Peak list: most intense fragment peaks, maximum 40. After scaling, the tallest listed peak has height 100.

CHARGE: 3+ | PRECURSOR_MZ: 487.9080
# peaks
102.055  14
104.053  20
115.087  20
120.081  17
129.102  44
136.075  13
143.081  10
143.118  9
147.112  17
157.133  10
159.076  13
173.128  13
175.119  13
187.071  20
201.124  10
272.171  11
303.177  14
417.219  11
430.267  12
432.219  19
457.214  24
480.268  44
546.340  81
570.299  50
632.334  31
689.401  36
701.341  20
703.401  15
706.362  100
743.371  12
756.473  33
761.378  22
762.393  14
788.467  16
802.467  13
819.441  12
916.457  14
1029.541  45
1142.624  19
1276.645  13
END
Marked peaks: y_1 175.119 | y_2 303.177 | y_3 432.219 | y_5 632.334 | y_6 761.378 | b_4 457.214 | b_5 570.299 | b_6 701.341 | y_6-H2O 743.371 | imm. E 102.055 | imm. M 104.053
Peptide candidates:
1) RQGDLMESLEQR, 0.99
Modifications: none; Precursor error: -1.4 ppm; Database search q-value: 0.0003; Species: Homo sapiens

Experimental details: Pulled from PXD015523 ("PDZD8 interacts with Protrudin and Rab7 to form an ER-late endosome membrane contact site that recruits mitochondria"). Sample organism: Homo sapiens. Recorded for this sample: strain: HCT116; material: cells; treatment: DSP crosslinking; extract: immunoprecipitation, on-bead tryptic digest. Digestion protease: trypsin. Instrument | Q Exactive Plus. Charge deconvolution was applied to those fragments whose charge was readable.